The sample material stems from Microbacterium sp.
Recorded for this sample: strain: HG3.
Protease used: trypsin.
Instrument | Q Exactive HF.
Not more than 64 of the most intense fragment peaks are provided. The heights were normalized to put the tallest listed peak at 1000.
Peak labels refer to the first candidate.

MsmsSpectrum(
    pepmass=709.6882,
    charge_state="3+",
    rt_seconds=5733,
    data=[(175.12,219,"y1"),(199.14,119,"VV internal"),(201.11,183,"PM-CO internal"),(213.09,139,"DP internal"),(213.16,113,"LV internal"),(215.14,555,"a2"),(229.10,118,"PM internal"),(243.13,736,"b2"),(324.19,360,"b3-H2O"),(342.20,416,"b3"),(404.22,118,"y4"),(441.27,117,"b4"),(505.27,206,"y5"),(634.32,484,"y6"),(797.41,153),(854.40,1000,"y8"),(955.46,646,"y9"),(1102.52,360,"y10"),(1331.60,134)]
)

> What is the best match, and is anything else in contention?
  ELVVLAGDPMFTGYETTGAR [near certain]

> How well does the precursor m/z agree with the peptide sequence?
m/z (calc) = 709.6857; error = +3.5 ppm.

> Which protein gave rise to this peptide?
Fumarylacetoacetate hydrolase family protein (NMQ05_10020, A0ACD4B1T4, Microbacterium maritypicum), residues 21 to 40 (shared; other genes: 1).

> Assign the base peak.
At m/z 854.40 the ion is y8, which denotes the last 8 residues (GYETTGAR), charge 1+.